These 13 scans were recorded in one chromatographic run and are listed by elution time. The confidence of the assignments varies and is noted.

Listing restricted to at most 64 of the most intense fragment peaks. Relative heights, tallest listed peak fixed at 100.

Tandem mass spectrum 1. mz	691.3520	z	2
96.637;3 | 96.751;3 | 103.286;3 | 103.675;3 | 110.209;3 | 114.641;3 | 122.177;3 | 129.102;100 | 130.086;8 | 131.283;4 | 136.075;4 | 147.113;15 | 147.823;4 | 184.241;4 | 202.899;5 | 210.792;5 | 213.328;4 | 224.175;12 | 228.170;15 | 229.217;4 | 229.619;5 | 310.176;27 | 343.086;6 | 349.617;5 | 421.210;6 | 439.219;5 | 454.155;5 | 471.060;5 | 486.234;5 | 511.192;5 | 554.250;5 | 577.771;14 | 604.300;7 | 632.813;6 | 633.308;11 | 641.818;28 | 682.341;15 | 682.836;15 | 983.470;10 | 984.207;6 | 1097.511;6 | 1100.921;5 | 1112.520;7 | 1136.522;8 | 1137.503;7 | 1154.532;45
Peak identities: 147.11 y1+; 310.18 y2+; 439.22 y3+; 554.25 y4+; 682.34 y5+; 983.47 y8+; 1097.51 y9+; 1154.53 y10+; 577.77 y10++; 641.82 y11++; 228.17 b2+; 129.10 y1-H2O+; 130.09 y1-NH3+; 421.21 y3-H2O+; 1136.52 y10-H2O+; 1137.50 y10-NH3+; 632.81 y11-H2O++; 633.31 y11-NH3++; 682.84 parent-NH3++; 136.08 immonium Y
Possible identities: {"VKGNGTE[Methyl]KDEYK": "highly likely"}
Mass error: +0.7 ppm | Share of listed intensity explained: 74% | Order taken from the database: G5-E7

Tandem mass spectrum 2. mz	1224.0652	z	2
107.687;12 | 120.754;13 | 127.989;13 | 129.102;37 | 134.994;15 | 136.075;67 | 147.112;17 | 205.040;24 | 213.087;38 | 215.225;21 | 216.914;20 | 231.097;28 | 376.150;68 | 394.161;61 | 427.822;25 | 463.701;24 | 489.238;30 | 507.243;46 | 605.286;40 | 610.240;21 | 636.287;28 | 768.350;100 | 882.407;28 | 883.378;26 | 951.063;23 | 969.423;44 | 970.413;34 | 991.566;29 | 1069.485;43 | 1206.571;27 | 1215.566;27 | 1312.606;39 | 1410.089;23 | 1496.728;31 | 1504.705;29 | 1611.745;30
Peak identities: 147.11 y1+; 605.29 y6+; 768.35 y7+; 883.38 y8+; 970.41 y9+; 1069.49 y10+; 1312.61 y12+; 1611.75 y15+; 231.10 b2+; 394.16 b3+; 507.24 b4+; 636.29 b5+; 129.10 y1-H2O+; 213.09 b2-H2O+; 376.15 b3-H2O+; 489.24 b4-H2O+; 1215.57 parent-NH3++; 136.08 immonium Y
Possible identities: {"ETYLEAENGKDKVSN[Deamidated]YSGNAEK": "about even", "ETYLEAEN[Deamidated]GKDKVSNYSGNAEK": "about even"}

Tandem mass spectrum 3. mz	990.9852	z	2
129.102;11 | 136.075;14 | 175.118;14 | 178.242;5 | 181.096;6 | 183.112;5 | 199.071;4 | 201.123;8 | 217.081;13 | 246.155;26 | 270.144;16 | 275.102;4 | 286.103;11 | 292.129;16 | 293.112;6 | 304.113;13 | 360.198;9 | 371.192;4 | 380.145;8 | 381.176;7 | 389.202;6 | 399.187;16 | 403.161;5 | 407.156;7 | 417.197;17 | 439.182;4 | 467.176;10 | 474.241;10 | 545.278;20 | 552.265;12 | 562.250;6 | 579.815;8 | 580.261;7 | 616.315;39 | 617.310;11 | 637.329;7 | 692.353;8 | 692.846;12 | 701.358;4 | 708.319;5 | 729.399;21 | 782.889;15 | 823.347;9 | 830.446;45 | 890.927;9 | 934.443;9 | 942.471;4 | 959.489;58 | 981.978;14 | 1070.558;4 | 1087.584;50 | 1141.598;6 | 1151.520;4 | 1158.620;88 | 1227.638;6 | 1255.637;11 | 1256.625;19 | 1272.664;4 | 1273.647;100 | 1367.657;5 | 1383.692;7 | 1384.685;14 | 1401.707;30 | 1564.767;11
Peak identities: 175.12 y1+; 246.16 y2+; 360.20 y3+; 474.24 y4+; 545.28 y5+; 616.32 y6+; 729.40 y7+; 830.45 y8+; 959.49 y9+; 1087.58 y10+; 1158.62 y11+; 579.82 y11++; 1273.65 y12+; 637.33 y12++; 1401.71 y13+; 701.36 y13++; 1564.77 y14+; 782.89 y14++; 890.93 y16++; 934.44 y17++; 201.12 b2+; 417.20 b4+; 580.26 b5+; 708.32 b6+; 823.35 b7+; 1151.52 b10+; 942.47 y9-NH3+; 1070.56 y10-NH3+; 1141.60 y11-NH3+; 1255.64 y12-H2O+; 1256.63 y12-NH3+; 1383.69 y13-H2O+; 1384.69 y13-NH3+; 692.35 y13-H2O++; 692.85 y13-NH3++; 183.11 b2-H2O+; 270.14 b3-H2O+; 399.19 b4-H2O+; 562.25 b5-H2O+; 389.20 a4+; 552.27 a5+; 981.98 parent-H2O++; 199.07 internal SE-H2O; 217.08 internal SE; 275.10 internal EY-H2O; 286.10 internal SSE-H2O; 292.13 internal YQ; 293.11 internal EY; 304.11 internal SSE; 380.15 internal SEY; 407.16 internal YQN[Deamidated]; 467.18 internal SSEY; 136.08 immonium Y
Possible identities: {"LSSEYQN[Deamidated]AKETIAANNAR": "almost certain"}
Mass error: +0.5 ppm | Share of listed intensity explained: 93% | Order taken from the database: S3-E4

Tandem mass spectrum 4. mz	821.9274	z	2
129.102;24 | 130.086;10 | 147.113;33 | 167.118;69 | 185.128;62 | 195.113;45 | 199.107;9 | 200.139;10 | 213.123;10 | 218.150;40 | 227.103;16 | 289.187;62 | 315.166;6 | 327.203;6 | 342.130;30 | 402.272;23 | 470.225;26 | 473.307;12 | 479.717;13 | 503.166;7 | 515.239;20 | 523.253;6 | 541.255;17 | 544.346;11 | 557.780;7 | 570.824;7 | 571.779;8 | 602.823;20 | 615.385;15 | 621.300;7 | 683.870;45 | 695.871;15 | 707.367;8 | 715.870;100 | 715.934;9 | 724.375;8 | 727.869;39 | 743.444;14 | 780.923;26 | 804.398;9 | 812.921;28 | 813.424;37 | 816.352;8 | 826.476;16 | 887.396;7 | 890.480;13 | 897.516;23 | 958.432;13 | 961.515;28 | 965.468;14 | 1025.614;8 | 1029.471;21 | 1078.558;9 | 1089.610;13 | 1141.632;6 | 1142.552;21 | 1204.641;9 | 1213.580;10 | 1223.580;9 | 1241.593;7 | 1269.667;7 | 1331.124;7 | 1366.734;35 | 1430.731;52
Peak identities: 147.11 y1+; 218.15 y2+; 289.19 y3+; 402.27 y4+; 473.31 y5+; 544.35 y6+; 615.39 y7+; 743.44 y8+; 890.48 y9+; 961.52 y10+; 1089.61 y11+; 1204.64 y12+; 602.82 y12++; 1430.73 y14+; 715.87 y14++; 213.12 b2+; 1241.59 b12+; 621.30 b12++; 129.10 y1-H2O+; 130.09 y1-NH3+; 200.14 y2-H2O+; 826.48 y9-CH4SO+; 897.52 y10-CH4SO+; 1025.61 y11-CH4SO+; 570.82 y12-CH4SO++; 1366.73 y14-CH4SO+; 683.87 y14-CH4SO++; 707.37 y14-NH3++; 195.11 b2-H2O+; 541.26 b10-H2O++; 1223.58 b12-H2O+; 185.13 a2+; 812.92 parent-H2O++; 813.42 parent-NH3++; 199.11 internal PE-CO; 227.10 internal PE; 315.17 internal DKA; 327.20 internal AAAI; 342.13 internal PED; 470.23 internal PEDK
Possible identities: {"[Acetyl]-GIPEDKAM[Oxidation]QAAAIAAK": "highly likely"}
Mass error: +0.4 ppm | Share of listed intensity explained: 73% | Order taken from the database: G1-I2, P3-E4

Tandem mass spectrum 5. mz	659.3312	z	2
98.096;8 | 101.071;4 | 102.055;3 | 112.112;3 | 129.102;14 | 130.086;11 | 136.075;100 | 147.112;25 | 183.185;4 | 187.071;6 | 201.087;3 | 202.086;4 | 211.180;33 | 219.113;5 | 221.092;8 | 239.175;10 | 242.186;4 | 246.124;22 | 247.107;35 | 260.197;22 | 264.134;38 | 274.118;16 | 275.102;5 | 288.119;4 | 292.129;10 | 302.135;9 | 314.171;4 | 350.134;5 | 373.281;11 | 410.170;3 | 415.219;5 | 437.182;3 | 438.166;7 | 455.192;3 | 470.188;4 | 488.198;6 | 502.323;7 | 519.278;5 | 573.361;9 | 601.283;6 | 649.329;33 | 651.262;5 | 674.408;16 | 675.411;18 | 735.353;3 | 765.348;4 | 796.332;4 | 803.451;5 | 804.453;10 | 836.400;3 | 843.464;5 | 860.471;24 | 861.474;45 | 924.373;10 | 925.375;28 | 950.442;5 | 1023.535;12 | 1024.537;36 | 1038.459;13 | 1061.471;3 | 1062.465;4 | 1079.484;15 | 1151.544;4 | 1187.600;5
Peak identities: 147.11 y1+; 519.28 y5+; 735.35 y7+; 836.40 y8+; 950.44 y9+; 1079.48 y10+; 239.18 b2+; 129.10 y1-H2O+; 130.09 y1-NH3+; 1061.47 y10-H2O+; 1062.47 y10-NH3+; 112.11 a1+; 211.18 a2+; 102.06 immonium E
Possible identities: {"[Delta:H(2)C(2)]-IVENTTDAATEK": "more likely than not"}

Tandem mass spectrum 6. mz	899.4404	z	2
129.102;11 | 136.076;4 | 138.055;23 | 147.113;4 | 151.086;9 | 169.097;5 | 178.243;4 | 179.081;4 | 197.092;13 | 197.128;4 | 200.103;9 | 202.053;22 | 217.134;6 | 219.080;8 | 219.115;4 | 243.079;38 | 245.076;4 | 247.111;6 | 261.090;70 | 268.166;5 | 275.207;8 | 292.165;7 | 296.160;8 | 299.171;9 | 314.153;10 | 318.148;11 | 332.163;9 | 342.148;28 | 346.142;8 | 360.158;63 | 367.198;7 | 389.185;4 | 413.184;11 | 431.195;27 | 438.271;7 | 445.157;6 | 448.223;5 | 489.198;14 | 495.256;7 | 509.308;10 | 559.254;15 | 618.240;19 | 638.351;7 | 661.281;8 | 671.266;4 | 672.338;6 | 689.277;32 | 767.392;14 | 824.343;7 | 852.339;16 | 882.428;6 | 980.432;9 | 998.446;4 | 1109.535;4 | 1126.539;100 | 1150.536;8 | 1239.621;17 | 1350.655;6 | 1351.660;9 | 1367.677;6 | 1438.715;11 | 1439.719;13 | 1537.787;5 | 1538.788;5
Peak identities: 147.11 y1+; 275.21 y2+; 438.27 y3+; 509.31 y4+; 638.35 y5+; 767.39 y6+; 1126.54 y9+; 1239.62 y10+; 1367.68 y11+; 1438.72 y12+; 1537.79 y13+; 261.09 b2+; 360.16 b3+; 431.20 b4+; 559.25 b5+; 672.34 b6+; 129.10 y1-H2O+; 1350.66 y11-NH3+; 197.09 b2-CH4SO+; 243.08 b2-H2O+; 296.16 b3-CH4SO+; 342.15 b3-H2O+; 367.20 b4-CH4SO+; 413.18 b4-H2O+; 495.26 b5-CH4SO+; 332.16 a3+; 200.10 internal AQ; 219.12 internal M[Oxidation]V-CO; 245.08 internal DE; 247.11 internal M[Oxidation]V; 292.17 internal YK; 299.17 internal VAQ; 318.15 internal M[Oxidation]VA; 445.16 internal DEEA; 489.20 internal PFDE; 618.24 internal PFDEE; 689.28 internal PFDEEA; 136.08 immonium Y; 1351.66 y11-NH3+ iso1; 1439.72 y12+ iso1; 1538.79 y13+ iso1
Possible identities: {"[Acetyl]-AM[Oxidation]VAQIPFDEEAYKK": "highly likely"}
Mass error: +0.4 ppm | Share of listed intensity explained: 78% | Order taken from the database: A1-M2, P7-D9

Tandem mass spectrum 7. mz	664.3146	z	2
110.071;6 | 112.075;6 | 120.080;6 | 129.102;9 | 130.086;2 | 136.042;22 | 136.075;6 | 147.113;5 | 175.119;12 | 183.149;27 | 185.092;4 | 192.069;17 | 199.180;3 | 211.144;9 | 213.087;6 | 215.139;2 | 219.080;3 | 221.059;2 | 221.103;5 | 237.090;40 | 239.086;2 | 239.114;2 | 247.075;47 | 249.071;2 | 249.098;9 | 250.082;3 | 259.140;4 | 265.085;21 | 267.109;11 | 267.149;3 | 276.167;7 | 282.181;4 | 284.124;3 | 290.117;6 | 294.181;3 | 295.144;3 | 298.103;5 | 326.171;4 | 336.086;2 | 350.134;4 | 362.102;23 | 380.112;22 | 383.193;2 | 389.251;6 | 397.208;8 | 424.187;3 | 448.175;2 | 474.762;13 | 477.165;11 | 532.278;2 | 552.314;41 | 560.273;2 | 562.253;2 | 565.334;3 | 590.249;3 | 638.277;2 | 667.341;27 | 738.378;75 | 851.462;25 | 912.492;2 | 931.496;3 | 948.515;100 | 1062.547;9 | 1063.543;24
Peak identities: 175.12 y1+; 276.17 y2+; 389.25 y3+; 552.31 y4+; 667.34 y5+; 738.38 y6+; 851.46 y7+; 948.52 y8+; 474.76 y8++; 1063.54 y9+; 532.28 y9++; 265.09 b2+; 380.11 b3+; 477.17 b4+; 590.25 b5+; 259.14 y2-NH3+; 931.50 y8-NH3+; 247.08 b2-H2O+; 362.10 b3-H2O+; 136.04 a1+; 237.09 a2+; 562.25 a5+; 183.15 internal PI-CO; 185.09 internal DP-CO; 211.14 internal PI; 213.09 internal DP; 215.14 internal LT; 282.18 internal PIA; 326.17 internal DPI; 350.13 internal ADY; 397.21 internal DPIA; 560.27 internal PIADY; 136.08 immonium Y
Possible identities: {"M[Dioxidation]TDPIADYLTR": "highly likely"}
Mass error: +1.6 ppm | Share of listed intensity explained: 81% | Order taken from the database: M1-T2

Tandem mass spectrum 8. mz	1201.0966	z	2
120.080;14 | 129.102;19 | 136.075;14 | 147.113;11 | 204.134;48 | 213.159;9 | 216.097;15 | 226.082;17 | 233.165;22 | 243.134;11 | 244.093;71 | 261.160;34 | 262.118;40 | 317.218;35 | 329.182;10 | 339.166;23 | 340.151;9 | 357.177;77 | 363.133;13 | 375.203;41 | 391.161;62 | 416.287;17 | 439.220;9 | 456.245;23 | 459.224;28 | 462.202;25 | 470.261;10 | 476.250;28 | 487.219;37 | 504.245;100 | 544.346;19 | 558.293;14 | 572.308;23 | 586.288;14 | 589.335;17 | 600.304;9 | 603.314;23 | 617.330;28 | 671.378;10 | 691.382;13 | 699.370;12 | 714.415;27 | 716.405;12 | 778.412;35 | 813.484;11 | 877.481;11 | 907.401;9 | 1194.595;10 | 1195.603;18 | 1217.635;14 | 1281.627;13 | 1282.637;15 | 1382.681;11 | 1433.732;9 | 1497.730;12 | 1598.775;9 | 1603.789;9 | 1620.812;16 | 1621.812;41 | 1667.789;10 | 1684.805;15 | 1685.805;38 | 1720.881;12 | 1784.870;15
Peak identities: 147.11 y1+; 204.13 y2+; 317.22 y3+; 416.29 y4+; 544.35 y5+; 691.38 y6+; 778.41 y7+; 877.48 y8+; 1194.60 y11+; 1281.63 y12+; 1382.68 y13+; 1685.81 y16+; 1784.87 y17+; 261.16 b2+; 375.20 b3+; 504.25 b4+; 617.33 b5+; 716.41 b6+; 129.10 y1-H2O+; 714.42 y7-CH4SO+; 813.48 y8-CH4SO+; 1217.64 y12-CH4SO+; 1667.79 y16-H2O+; 487.22 b4-NH3+; 600.30 b5-NH3+; 699.37 b6-NH3+; 233.17 a2+; 476.25 a4+; 589.34 a5+; 213.16 internal LV; 216.10 internal NE-CO; 226.08 internal NE-H2O; 243.13 internal EL; 244.09 internal NE; 262.12 internal FN; 339.17 internal NEL-H2O; 357.18 internal NEL; 363.13 internal SM[Oxidation]Q; 391.16 internal FNE; 456.25 internal NELV; 462.20 internal VSM[Oxidation]Q; 120.08 immonium F; 1282.64 y12+ iso1
Possible identities: {"IFNELVSTN[Deamidated]TSSTEVSM[Oxidation]QVIGK": "almost certain"}
Mass error: +2.3 ppm | Share of listed intensity explained: 78% | Order taken from the database: I1-F2, S7-N9, S12-E14

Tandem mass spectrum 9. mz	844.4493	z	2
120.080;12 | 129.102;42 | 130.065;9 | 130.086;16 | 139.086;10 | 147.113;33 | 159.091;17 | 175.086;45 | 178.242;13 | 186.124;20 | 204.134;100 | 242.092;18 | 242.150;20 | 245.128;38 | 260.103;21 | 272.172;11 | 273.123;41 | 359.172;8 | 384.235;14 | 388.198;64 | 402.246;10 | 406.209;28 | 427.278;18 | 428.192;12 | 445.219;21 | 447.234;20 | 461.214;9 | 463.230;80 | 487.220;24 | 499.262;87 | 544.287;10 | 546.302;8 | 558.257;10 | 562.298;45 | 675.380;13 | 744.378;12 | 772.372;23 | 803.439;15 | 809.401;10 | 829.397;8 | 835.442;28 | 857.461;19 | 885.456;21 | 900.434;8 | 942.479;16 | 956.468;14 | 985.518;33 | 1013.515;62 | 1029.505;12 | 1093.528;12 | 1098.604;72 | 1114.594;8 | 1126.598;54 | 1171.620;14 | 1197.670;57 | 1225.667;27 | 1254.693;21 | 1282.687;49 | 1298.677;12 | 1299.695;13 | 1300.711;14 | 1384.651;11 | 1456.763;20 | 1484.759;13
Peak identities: 147.11 y1+; 204.13 y2+; 447.23 y4+; 546.30 y5+; 384.24 b3+; 499.26 b4+; 1029.51 b9+; 1298.68 b12+; 1484.76 b13+; 129.10 y1-H2O+; 130.09 y1-NH3+; 186.12 y2-H2O+; 1456.76 a13+; 835.44 parent-H2O++; 242.15 internal AIG; 159.09 immonium W
Possible identities: {"INRDW[Dioxidation]AIGAIVGWGK": "highly likely"}
Mass error: -0.1 ppm | Share of listed intensity explained: 28% | Order taken from the database: I1-R3, W5-A9

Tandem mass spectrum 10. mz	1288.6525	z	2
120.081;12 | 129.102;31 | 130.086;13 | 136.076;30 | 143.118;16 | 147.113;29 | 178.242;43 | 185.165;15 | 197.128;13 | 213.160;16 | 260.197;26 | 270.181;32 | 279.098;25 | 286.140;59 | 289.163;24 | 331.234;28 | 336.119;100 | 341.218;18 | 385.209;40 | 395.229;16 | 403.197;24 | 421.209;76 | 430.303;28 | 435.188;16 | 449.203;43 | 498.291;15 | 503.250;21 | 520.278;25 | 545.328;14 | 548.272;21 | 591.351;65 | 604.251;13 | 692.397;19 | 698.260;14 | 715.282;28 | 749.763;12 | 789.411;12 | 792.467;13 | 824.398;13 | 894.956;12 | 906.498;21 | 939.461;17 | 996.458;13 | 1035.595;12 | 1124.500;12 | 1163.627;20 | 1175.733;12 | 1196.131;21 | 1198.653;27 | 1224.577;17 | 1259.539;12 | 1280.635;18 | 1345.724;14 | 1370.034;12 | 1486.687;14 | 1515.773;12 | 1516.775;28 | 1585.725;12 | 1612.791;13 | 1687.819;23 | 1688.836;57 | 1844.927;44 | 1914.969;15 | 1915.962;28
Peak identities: -
Possible identities: no reliable match

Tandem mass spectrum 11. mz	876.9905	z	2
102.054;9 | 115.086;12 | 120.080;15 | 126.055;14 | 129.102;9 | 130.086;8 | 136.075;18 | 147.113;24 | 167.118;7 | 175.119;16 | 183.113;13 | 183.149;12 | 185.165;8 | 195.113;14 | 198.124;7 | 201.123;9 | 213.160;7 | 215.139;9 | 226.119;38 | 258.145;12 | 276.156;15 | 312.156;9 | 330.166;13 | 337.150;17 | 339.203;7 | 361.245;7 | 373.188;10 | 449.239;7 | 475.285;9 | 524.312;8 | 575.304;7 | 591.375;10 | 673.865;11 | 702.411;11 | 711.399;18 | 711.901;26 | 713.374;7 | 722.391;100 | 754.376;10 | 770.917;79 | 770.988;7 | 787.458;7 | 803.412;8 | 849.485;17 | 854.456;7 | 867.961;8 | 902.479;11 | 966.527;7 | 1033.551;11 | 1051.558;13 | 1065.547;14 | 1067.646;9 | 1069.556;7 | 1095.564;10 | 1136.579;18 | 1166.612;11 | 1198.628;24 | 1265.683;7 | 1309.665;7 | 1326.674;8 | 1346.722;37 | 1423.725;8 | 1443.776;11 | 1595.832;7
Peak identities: -
Possible identities: no confident match

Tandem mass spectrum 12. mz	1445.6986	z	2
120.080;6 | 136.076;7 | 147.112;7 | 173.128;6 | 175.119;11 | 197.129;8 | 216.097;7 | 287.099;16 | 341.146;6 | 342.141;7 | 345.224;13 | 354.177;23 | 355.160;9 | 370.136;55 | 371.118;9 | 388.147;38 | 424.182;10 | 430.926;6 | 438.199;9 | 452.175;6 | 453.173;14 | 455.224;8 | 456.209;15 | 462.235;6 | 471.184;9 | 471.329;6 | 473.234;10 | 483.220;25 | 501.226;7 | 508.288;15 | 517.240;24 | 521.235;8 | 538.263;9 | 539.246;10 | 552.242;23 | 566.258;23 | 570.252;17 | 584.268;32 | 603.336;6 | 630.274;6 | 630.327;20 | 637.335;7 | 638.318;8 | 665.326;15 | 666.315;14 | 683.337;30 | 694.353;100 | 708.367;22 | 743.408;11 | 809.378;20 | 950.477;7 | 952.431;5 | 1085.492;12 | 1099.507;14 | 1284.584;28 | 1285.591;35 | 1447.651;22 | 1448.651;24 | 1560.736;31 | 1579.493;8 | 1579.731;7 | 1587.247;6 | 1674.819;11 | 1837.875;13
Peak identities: 175.12 y1+; 345.22 y3+; 508.29 y4+; 637.34 y5+; 694.35 y6+; 809.38 y7+; 952.43 y8+; 1099.51 y9+; 1285.59 y11+; 1448.65 y12+; 1674.82 y14+; 1837.88 y15+; 370.14 b4-NH3+; 483.22 b5-NH3+; 584.27 b6-NH3+; 683.34 b7-NH3+; 197.13 internal VP; 216.10 internal NT; 354.18 internal PAGQ; 462.24 internal GQYI; 517.24 internal PAGQY; 630.33 internal PAGQYI; 120.08 immonium F; 136.08 immonium Y
Possible identities: {"NGNTITVPAGQYILYGEFE[Methyl]DGEYGIR": "less likely"}

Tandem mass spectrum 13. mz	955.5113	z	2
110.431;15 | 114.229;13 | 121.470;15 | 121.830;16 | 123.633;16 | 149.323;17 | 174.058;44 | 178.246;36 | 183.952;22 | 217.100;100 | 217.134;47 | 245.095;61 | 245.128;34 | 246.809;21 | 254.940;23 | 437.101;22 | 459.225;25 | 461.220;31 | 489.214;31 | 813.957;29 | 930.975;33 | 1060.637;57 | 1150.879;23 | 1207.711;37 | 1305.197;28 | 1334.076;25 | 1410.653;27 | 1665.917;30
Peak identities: 1060.64 y10+; 1207.71 y11+; 1665.92 y15+; 174.06 b1+; 245.10 b2+; 489.21 b4+; 217.10 a2+; 461.22 a4+; 217.13 internal PF-CO; 245.13 internal PF; 459.23 internal PFVD
Possible identities: {"[Acetyl]-MAPFVDFPIIFASALTK": "about even"}

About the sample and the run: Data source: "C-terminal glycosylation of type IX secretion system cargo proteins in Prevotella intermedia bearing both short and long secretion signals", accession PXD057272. Species: Prevotella intermedia ATCC 25611 = DSM 20706. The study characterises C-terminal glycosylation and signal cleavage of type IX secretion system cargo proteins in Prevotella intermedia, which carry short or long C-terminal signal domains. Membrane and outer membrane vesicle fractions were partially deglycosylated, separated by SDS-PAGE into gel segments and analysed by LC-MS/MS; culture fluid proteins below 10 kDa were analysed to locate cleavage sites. Conditions of this sample: strain: ATCC 25611; medium: brain-heart infusion and tryptic soy broth with hemin, vitamin K and cysteine; time: 24 h growth. The digest was prepared with trypsin. Instrument: Orbitrap Fusion Lumos.